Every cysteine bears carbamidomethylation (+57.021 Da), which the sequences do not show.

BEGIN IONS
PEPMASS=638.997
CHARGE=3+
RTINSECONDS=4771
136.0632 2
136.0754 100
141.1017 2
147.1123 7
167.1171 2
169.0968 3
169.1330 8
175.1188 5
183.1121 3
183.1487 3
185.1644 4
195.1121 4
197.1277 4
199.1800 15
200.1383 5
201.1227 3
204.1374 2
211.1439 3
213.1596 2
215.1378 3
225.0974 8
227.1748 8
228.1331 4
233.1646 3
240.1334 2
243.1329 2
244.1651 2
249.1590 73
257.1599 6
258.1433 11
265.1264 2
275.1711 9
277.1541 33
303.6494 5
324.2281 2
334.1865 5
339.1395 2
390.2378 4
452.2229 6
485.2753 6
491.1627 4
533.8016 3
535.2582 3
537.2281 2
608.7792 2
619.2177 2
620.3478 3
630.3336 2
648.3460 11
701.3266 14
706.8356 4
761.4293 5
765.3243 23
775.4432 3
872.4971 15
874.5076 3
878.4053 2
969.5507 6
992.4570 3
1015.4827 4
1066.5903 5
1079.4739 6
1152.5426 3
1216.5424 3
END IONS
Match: YLILPVHSNIPMM[+15.9949]DQK
Confidence: likely
Could also be: YLILPVHSNIPM[+15.9949]MDQK (unlikely)
Too few site-determining ions to place the modification firmly.
Protein: ATP-dependent RNA helicase DHX30 (DHX30, Q7L2E3); Protein positions: 699-714; Protein's organism: Homo sapiens; Measured neutral mass: 1913.969 Da
Peak assignments (first sequence): 147.1123 is y1+ +K; 275.1711 is y2+ +Q; 537.2281 is y4+ +M[+15.9949]D; 765.3243 is y6+ +PM; 878.4053 is y7+ +I; 992.4570 is y8+ +N; 1079.4739 is y9+ +S; 1216.5424 is y10+ +H; 608.7792 is y10++; 706.8356 is y12++ +PV; 277.1541 is b2+ +YL; 390.2378 is b3+ +I; 257.1599 is y2-H2O+; 258.1433 is y2-NH3+; 701.3266 is y6-CH4SO+; 1015.4827 is y9-CH4SO+; 1152.5426 is y10-CH4SO+; 249.1590 is a2+; 169.1330 is PV-CO internal; 183.1487 is LP-CO internal; 197.1277 is PV internal; 199.1800 is LI-CO internal; 200.1383 is NI-CO internal; 211.1439 is LP internal; 225.0974 is HS internal; 227.1748 is LI internal; 228.1331 is NI internal; 324.2281 is ILP internal; 334.1865 is PVH internal; 339.1395 is HSN internal; 452.2229 is HSNI internal; 491.1627 is PMM[+15.9949]D internal; 535.2582 is PVHSN internal; 619.2177 is PMM[+15.9949]DQ internal; 648.3460 is PVHSNI internal; 136.0754 is immonium Y

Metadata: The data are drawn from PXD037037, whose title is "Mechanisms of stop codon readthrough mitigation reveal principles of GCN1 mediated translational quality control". Organisms in this study: Caenorhabditis elegans and Homo sapiens. Cleavage enzyme: trypsin. The peptide ions were fragmented by HCD; the mass spectrometer was Q Exactive HF.